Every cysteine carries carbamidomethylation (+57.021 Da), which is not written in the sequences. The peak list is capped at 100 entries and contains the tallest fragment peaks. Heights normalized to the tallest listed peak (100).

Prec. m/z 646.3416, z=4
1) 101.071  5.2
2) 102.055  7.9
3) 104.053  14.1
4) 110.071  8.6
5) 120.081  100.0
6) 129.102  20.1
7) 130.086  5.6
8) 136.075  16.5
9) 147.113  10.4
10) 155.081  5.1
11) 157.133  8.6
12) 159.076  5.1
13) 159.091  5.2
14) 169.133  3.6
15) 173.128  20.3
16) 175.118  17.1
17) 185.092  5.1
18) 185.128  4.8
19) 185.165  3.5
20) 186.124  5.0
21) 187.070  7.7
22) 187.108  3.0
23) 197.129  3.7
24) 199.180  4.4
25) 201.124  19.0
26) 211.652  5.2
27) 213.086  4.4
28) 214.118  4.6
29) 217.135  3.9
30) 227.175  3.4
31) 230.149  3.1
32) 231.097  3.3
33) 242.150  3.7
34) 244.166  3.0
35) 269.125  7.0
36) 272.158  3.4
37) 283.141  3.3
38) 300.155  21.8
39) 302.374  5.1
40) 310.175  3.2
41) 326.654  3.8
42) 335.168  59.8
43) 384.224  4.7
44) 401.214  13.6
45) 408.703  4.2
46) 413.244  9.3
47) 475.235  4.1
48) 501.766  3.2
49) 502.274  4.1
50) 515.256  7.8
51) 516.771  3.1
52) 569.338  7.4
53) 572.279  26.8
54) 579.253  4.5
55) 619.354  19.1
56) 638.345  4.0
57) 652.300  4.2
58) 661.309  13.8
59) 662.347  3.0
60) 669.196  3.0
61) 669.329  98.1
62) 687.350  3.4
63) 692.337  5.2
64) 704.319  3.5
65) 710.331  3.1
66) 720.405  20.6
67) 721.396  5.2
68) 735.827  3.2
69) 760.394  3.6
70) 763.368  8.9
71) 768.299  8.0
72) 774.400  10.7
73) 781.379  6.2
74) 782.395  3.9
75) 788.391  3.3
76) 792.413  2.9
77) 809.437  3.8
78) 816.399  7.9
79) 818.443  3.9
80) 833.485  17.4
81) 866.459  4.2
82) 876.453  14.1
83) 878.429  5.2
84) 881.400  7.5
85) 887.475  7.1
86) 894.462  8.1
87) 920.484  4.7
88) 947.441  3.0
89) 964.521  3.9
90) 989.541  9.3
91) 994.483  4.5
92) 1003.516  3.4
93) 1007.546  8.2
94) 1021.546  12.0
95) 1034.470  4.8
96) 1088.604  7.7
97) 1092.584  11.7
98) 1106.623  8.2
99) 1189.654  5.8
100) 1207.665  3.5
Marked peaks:
* 175.118 = y(1) +R
* 401.214 = y(3) +PE
* 515.256 = y(4) +N
* 572.279 = y(5) +G
* 669.329 = y(6) +P
* 335.168 = y(6)^2
* 816.399 = y(7) +F
* 408.703 = y(7)^2
* 947.441 = y(8) +M
* 1034.470 = y(9) +S
* 788.391 = y(14)^2
* 231.097 = b(2) +ET
* 781.379 = b(8)
* 894.462 = b(9) +L
* 1007.546 = b(10) +L
* 1106.623 = b(11) +V
* 1207.665 = b(12) +T
* 818.443 = b(16)^2
* 760.394 = b(22)^3
* 652.300 = y(6)-NH3
* 326.654 = y(6)-NH3^2
* 213.086 = b(2)-H2O
* 579.253 = b(6)-H2O
* 692.337 = b(7)-H2O
* 763.368 = b(8)-H2O
* 876.453 = b(9)-H2O
* 989.541 = b(10)-H2O
* 1088.604 = b(11)-H2O
* 1189.654 = b(12)-H2O
* 809.437 = b(16)-H2O^2
* 102.055 = a(1)
* 866.459 = a(9)
* 155.081 = internal PG
* 157.133 = internal LA-CO
* 173.128 = internal VT-CO
* 185.128 = internal LA
* 186.124 = internal NV-CO
* 187.108 = internal VS
* 199.180 = internal LL-CO
* 201.124 = internal VT
* 214.118 = internal NV
* 227.175 = internal LL
* 230.149 = internal TK
* 269.125 = internal PGN
* 104.053 = imm. M
* 110.071 = imm. H
* 120.081 = imm. F
* 782.395 = b(8) isotope
Peptide candidates:
  ETTAGHLALLVTKNVSMFPGNPER: confident, 99%
Mods: none
Elemental formula: C113H184N32O35S
Calculated monoisotopic mass: 2581.3323 Da
Mass error: +1.9 ppm
Cleavages seen: 15 of 23
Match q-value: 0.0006
Precursor neutral mass: 2581.337 Da
Residues whose order the peaks leave open: E1-T2, T3-A8, K13-V15

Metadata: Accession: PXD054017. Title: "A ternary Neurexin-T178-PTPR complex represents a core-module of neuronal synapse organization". Species listed for the study: Mus musculus and Rattus norvegicus. The sample: material: brain membrane fraction; treatment: none (input membranes); method: Q Exactive HF-X, HCD top25. The proteins underwent trypsin digestion. The technique used to fragment the peptides was HCD.